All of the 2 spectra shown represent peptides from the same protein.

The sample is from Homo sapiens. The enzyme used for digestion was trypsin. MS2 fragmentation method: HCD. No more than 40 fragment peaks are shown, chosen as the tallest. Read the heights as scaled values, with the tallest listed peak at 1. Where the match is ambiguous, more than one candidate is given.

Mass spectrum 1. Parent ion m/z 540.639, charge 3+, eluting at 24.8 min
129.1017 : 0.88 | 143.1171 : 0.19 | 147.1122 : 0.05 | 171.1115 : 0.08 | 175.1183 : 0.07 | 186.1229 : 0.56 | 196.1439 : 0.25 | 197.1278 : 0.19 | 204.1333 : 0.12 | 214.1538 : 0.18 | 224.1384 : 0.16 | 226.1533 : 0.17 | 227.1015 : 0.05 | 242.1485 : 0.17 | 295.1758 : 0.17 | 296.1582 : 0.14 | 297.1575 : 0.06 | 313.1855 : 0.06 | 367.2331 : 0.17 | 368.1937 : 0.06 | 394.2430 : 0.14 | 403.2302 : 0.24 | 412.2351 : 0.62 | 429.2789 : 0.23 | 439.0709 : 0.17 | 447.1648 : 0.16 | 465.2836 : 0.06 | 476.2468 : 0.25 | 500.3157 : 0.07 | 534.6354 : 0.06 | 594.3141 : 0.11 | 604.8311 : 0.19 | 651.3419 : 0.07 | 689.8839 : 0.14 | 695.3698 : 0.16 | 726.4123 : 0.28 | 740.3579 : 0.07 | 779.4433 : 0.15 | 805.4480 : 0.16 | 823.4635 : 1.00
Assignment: QLAVAEGKPPEAPKGK 0.99
Assignments:
mz,ion
823.4635,y8+
129.1017,y1-H2O+
412.2351,y8++
186.1229,y2-H2O+
726.4123,y7+
403.2302,y8-H2O++
429.2789,y4+
604.8311,y12++
143.1171,internal-AV-CO
214.1538,a2+
242.1485,b2+
226.1533,internal-KP
295.1758,b3-H2O+
805.4480,y8-H2O+
224.1384,b2-H2O+
779.4433,b8-H2O+
689.8839,y14++
394.2430,b4-H2O+
296.1582,b3-NH3+
204.1333,y2+
171.1115,internal-AV
651.3419,b7-H2O+
500.3157,y5+
313.1855,b3+
534.6354,precursor-H2O+++
465.2836,b5-H2O+
227.1015,internal-PE
147.1122,y1+

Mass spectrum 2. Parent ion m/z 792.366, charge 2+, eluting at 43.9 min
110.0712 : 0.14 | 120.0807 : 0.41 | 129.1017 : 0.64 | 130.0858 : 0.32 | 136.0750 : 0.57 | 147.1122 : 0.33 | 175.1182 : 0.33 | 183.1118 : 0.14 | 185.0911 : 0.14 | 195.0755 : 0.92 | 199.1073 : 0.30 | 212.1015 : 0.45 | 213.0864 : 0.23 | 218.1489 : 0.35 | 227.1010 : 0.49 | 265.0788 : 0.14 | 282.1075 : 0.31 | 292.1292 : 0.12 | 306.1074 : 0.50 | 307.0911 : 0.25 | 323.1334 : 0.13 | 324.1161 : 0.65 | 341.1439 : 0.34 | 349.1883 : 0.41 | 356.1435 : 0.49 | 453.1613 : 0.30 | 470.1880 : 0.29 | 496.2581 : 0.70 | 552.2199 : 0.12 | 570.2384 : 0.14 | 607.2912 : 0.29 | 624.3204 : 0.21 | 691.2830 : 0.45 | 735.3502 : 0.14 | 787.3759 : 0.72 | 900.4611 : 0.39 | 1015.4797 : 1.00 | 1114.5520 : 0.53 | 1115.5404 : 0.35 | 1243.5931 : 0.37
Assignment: NPEQ(deam)VDLYQFMAK 0.99
Assignments:
mz,ion
1015.4797,y8+
195.0755,b2-NH3+
787.3759,y6+
496.2581,y4+
324.1161,b3-NH3+
129.1017,y1-H2O+
136.0750,Imm-Y
1114.5520,y9+
227.1010,internal-PE
356.1435,internal-PEQ(deam)
212.1015,b2+
120.0807,Imm-F
349.1883,y3+
900.4611,y7+
1243.5931,y10+
218.1489,y2+
341.1439,b3+
147.1122,y1+
130.0858,y1-NH3+
199.1073,internal-PE-CO
453.1613,b4-NH3+
470.1880,b4+
607.2912,y5-NH3+
624.3204,y5+
570.2384,internal-YQFM
735.3502,y12++
323.1334,b3-H2O+
292.1292,internal-YQ

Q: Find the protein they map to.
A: Methionine--tRNA ligase, cytoplasmic (MARS1, P56192).

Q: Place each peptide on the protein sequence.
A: NPEQVDLYQFMAK (542-554), QLAVAEGKPPEAPKGK (882-897).

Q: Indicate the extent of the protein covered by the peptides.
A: 3% of the sequence (29 out of 900 residues).